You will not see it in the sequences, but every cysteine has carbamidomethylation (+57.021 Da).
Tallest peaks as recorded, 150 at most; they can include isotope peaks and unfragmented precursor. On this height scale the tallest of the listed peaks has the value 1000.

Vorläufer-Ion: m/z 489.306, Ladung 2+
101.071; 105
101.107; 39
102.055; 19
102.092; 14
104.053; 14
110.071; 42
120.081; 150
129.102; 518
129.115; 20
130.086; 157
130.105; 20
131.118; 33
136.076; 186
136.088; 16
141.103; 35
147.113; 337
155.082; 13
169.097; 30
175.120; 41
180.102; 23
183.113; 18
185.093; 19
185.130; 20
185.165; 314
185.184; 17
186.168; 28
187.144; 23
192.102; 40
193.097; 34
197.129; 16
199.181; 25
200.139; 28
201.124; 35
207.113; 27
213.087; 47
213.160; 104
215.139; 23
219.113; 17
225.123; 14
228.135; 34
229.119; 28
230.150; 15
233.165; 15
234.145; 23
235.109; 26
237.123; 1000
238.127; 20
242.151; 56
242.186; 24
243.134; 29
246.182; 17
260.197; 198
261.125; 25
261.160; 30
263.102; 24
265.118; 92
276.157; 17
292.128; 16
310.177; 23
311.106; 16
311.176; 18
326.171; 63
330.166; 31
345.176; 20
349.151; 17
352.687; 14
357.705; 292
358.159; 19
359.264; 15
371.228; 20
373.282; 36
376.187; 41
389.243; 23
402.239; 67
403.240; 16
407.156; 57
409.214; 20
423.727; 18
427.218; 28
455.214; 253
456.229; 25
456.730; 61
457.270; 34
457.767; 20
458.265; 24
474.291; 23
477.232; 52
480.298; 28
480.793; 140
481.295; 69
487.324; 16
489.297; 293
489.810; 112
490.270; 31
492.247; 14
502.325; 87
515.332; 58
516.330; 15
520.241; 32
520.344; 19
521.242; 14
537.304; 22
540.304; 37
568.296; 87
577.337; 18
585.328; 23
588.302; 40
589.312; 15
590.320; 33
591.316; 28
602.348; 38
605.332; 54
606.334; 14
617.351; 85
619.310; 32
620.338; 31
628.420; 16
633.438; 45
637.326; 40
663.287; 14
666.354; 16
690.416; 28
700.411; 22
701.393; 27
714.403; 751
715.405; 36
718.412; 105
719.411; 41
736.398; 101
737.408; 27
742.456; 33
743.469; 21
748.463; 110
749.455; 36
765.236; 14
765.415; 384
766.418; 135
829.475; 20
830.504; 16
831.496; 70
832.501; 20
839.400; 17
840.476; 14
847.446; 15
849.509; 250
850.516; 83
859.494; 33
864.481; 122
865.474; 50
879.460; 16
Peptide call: KTDLFILK, probability 0.99
Modifications: none
Elemental formula: C47H80N10O12
Theoretical neutral mass: 976.5957 Da
Matched intensity: 29%
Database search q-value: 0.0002
Neutral mass: 976.597 Da
Peak annotations:
a1+	101.107
imm(F)	120.081
y1-H2O+	129.102
y1-NH3+	130.086
y1-H2O+ iso1	130.105
y1+	147.113
b2+	230.150
y2-H2O+	242.186
y2+	260.197
internal TDL	330.166
b3+	345.176
y3+	373.282
internal DLF	376.187
b4+	458.265
internal TDLF	477.232
precursor-H2O++	480.298
precursor-NH3++	480.793
precursor-NH3++ iso1	481.295
y4+	520.344
a5+	577.337
b5-NH3+	588.302
b5+	605.332
b5+ iso1	606.334
y5+	633.438
a6+	690.416
b6-H2O+	700.411
b6-NH3+	701.393
b6+	718.412
b6+ iso1	719.411
y6+	748.463
b7+	831.496
b7+ iso1	832.501
y7+	849.509
y7+ iso1	850.516
Likely interfering peptide: TYPDLEIK (2+, m/z 489.76): b2+ 265.118, y3+ 389.243, y4+ 502.325, y5+ 617.351, y6+ 714.403

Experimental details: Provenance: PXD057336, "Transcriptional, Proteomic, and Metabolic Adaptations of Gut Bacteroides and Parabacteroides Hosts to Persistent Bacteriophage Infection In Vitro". Protease used: trypsin. Acquired on Orbitrap Exploris 480 with HCD.